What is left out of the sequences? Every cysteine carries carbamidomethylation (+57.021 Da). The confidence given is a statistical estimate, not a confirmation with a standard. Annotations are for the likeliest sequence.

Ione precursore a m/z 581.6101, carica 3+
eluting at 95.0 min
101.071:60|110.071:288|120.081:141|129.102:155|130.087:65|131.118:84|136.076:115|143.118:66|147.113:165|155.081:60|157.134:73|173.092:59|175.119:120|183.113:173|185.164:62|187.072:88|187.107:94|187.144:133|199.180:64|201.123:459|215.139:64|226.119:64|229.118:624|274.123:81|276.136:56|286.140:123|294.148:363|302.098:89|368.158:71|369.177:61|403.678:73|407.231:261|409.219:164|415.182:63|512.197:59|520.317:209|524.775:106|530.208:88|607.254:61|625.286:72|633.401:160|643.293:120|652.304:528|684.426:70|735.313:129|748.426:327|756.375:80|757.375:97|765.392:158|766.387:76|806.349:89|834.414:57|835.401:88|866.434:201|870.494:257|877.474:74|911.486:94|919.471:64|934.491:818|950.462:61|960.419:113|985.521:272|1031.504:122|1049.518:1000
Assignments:
652.30 y6
866.43 y8
409.22 y3
765.39 y7
120.08 imm. F
735.31 b6
175.12 y1
136.08 imm. Y
960.42 b9-H2O
806.35 b7
274.12 b2
919.47 y9-H2O
607.25 b5
101.07 imm. Q
Best hit: LCADFQAATLAGDYAR (firm)
Formula: C75H115N21O25S | Precursor mass error: -0.5 ppm | Explained intensity: 20% | Bond coverage: 9 of 15 | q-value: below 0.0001 | Measured neutral mass: 1741.808 Da
Looks chimeric with: IDGEDLLIM(ox)K, 2+, precursor 581.80. Ions: y1 147.11, b2 229.12, b3 286.14, y2 294.15, y3 407.23, b4 415.18, y4 520.32, b5 530.21, y5 633.40, b6 643.29, y6 748.43, b7 756.38, y7 877.47, y8 934.49, y9 1049.52

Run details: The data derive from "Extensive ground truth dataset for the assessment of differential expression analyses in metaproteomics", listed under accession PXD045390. Protease used: trypsin. Instrument = Orbitrap Exploris 480; fragmentation = HCD.